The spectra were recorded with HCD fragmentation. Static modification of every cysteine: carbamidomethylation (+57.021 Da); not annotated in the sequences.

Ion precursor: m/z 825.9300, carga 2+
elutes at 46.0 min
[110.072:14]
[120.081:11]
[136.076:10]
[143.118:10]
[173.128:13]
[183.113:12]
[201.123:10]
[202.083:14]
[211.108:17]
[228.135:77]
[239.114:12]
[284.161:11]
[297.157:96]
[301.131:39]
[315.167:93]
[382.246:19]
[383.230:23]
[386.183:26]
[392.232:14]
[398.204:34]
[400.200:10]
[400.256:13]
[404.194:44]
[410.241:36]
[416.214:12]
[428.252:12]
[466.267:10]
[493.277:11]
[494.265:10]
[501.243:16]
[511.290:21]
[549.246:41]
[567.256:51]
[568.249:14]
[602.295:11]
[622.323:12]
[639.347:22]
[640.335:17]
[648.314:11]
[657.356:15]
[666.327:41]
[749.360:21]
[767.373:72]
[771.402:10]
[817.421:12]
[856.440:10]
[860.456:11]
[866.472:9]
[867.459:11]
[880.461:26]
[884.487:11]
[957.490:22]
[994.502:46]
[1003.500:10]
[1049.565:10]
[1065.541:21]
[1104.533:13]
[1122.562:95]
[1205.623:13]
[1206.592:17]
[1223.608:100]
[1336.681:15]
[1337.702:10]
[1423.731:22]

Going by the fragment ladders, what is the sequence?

The neutral mass calculated from the precursor m/z 825.9300 and charge 2+ is 1649.845 Da.

With water plus a proton (19.018) as the starting point, the y ladder from the C-terminus reads:
y(n) 404.194: +385.176 = residues not identified by this step
y(n) 567.256: +163.062 = Y
y(n) 666.327: +99.071 = V
y(n) 767.373: +101.046 = T
y(n) 880.461: +113.088 = L/I
y(n) 994.502: +114.041 = N
y(n) 1065.541: +71.039 = A
y(n) 1122.562: +57.021 = G
y(n) 1223.608: +101.046 = T
y(n) 1423.731: +200.123 = a gap that fits L/I + S, or T + V (order open)
Last y -> MH+ (whole peptide): 227.12 = a gap that fits A + R, or L/I + N, or Q + V (order open)

b ladder (N-terminus first), start = proton (1.007):
b2 228.135: +227.128 = a gap that fits A + R, or L/I + N, or Q + V (order open)
b3 315.167: +87.032 = S
b4 428.252: +113.085 = L/I
b(n) 657.356: +229.104 = a gap that fits Q + T (order open)
b(n) 771.402: +114.046 = N
b(n) 884.487: +113.085 = L/I

Putting the steps together: [gap 227.128]SLTGANLTVY[gap 385.176]. This is not a full sequence. L stands for leucine or isoleucine, which have the same mass.

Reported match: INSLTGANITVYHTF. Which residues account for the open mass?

227.128: IN, 227.127 by calculation
385.176: HTF, 385.175 by calculation
The whole peptide comes to 1649.841 Da, against 1649.845 measured.

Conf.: 0.99
Fragment annotation:
m/z 404.19: y3
m/z 567.26: y4
m/z 666.33: y5
m/z 767.37: y6
m/z 880.46: y7
m/z 994.50: y8
m/z 1065.54: y9
m/z 1122.56: y10
m/z 1223.61: y11
m/z 1423.73: y13
m/z 228.14: b2
m/z 315.17: b3
m/z 428.25: b4
m/z 657.36: b7
m/z 771.40: b8
m/z 884.49: b9
m/z 386.18: y3-H2O
m/z 549.25: y4-H2O
m/z 648.31: y5-H2O
m/z 749.36: y6-H2O
m/z 1206.59: y11-NH3
m/z 211.11: b2-NH3
m/z 297.16: b3-H2O
m/z 410.24: b4-H2O
m/z 511.29: b5-H2O
m/z 639.35: b7-H2O
m/z 640.34: b7-NH3
m/z 866.47: b9-H2O
m/z 867.46: b9-NH3
m/z 400.26: a4
m/z 817.42: precursor-NH3^2
m/z 173.13: internal-SL-CO
m/z 183.11: internal-SL-H2O
m/z 201.12: internal-SL
m/z 202.08: internal-NS
m/z 239.11: internal-HT
m/z 301.13: internal-YH
m/z 400.20: internal-VYH
m/z 416.21: internal-NSLT
m/z 501.24: internal-TVYH
m/z 110.07: H immonium
m/z 120.08: F immonium
m/z 136.08: Y immonium